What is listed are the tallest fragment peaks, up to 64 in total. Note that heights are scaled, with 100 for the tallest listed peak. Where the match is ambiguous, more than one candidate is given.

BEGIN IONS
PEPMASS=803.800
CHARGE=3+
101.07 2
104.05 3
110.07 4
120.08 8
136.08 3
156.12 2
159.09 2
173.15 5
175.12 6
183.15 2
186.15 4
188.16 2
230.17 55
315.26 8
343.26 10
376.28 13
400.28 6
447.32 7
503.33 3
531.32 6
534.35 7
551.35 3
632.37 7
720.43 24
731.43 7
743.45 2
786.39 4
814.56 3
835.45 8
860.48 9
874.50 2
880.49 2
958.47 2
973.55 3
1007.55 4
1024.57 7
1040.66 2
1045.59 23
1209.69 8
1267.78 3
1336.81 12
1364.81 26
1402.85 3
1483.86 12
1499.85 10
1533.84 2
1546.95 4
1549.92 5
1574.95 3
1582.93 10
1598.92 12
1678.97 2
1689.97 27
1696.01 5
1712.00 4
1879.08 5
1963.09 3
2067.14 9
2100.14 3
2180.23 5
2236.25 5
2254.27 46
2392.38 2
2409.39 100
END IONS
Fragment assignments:
y1 +K[TMT6plex] 376.28
y2 +A 447.32
y3 +S 534.35
y4 +W 720.43
y5 +D 835.45
y7 +PI 1045.59
y8 +K[TMT6plex] 1402.85
y9 +F 1549.92
y10 +E 1678.97
y12 +TV 1879.08
y14 +GM 2067.14
b1 +[TMT6plex]-L 343.26
b2 +G 400.28
b3 +M 531.32
b4 +T 632.37
b5 +V 731.43
b6 +E 860.48
b7 +F 1007.55
b8 +K[TMT6plex] 1364.81
b10 +PI 1574.95
b11 +D 1689.97
b13 +WS 1963.09
a1 315.26
a3 503.33
a8 1336.81
a10 1546.95
precursor 2409.39
immonium M 104.05
immonium F 120.08
immonium W 159.09
whole tag 230.17
Putative peptide: [TMT6plex]-LGMTVEFK[TMT6plex]PIDWSAK[TMT6plex]
Probability correct: 99%
Modified residues: a TMT 6/10/11-plex tag on the N-terminus, a TMT 6/10/11-plex tag on K8 and a TMT 6/10/11-plex tag on K15
Chemical formula: C104[13C]12H184N21[15N]3O28S
Bond coverage: 13 of 14
Organism: Cupriavidus necator
Measured neutral mass: 2408.378 Da
Residues whose order the peaks leave open: P9-I10

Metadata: Sample organism: Cupriavidus necator H16. Sample conditions: strain: H16; material: cells. Enzyme used for proteolysis: trypsin. The instrument used was Q Exactive. Peaks come from MaxQuant's processed lists, in which most multiply charged fragments are given as 1+.